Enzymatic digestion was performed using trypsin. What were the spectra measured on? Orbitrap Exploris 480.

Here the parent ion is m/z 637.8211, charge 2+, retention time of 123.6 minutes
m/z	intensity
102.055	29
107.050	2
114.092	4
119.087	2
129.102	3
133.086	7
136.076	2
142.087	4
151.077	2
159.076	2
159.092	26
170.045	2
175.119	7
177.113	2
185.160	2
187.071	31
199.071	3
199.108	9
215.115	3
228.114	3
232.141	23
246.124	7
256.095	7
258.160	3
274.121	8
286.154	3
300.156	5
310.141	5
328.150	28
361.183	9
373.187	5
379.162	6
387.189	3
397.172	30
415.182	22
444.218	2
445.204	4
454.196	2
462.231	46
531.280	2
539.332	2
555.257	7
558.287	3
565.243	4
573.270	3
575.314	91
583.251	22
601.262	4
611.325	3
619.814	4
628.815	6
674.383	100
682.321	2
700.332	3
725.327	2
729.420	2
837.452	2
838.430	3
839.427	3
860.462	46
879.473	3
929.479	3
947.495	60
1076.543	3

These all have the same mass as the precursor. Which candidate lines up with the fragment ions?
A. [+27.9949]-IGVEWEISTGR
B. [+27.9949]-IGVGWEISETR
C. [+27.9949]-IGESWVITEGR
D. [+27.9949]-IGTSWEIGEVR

C

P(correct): 90%
Fragment matches:
102.06 immonium E
114.09 a1
142.09 b1
159.08 int GE-CO
159.09 immonium W
175.12 y1
187.07 int GE
199.11 b2
215.12 y2-NH3
232.14 y2
246.12 int SW-CO
258.16 int WV-CO
274.12 int SW
286.15 int WV
300.16 a3
310.14 b3-H2O
328.15 b3
361.18 y3
373.19 int SWV
387.19 a4
397.17 b4-H2O
415.18 b4
444.22 y4-H2O
445.20 y4-NH3
462.23 y4
558.29 y5-NH3
573.27 a5
575.31 y5
583.25 b5-H2O
601.26 b5
628.82 precursor-H2O++
674.38 y6
682.32 b6-H2O
700.33 b6
860.46 y7
929.48 y8-H2O
947.50 y8
1076.54 y9